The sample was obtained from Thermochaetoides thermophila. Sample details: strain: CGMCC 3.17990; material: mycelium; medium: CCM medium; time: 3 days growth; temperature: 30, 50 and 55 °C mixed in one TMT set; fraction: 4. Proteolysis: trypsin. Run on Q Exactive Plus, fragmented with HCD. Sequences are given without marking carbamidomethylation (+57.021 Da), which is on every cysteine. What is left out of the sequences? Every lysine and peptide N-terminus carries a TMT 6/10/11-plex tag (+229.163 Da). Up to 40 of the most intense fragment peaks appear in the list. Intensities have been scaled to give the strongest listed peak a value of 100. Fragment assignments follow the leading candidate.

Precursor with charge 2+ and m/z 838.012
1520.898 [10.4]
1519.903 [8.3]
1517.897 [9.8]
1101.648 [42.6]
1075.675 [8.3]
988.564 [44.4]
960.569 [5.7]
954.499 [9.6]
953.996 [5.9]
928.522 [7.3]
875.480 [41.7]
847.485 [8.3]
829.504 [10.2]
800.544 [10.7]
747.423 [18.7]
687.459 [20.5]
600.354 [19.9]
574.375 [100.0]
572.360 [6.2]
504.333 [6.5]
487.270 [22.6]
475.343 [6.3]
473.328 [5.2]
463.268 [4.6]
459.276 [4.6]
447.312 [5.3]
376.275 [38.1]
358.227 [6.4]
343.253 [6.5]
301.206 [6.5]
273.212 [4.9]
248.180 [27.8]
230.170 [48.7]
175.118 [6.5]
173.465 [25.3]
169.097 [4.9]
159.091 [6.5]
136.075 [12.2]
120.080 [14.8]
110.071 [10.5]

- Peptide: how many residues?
  It contains 11 residues.

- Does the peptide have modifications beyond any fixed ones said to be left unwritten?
  No modifications to list.

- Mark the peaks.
  376.275 = y1, 574.375 = y3, 687.459 = y4, 800.544 = y5, 1075.675 = y7, 301.206 = b1, 358.227 = b2, 487.270 = b3, 600.354 = b4, 747.423 = b5, 875.480 = b6, 988.564 = b7, 1101.648 = b8, 273.212 = a1, 459.276 = a3, 572.360 = a4, 847.485 = a6, 960.569 = a7, 829.504 = p-NH3++, 120.080 = imm. F, 230.170 = tag ion

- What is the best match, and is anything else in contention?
  * AGELFQLLPTK, 99%

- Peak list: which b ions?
  b1, b2, b3, b4, b5, b6, b7 and b8.

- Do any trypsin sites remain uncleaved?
  Zero missed sites.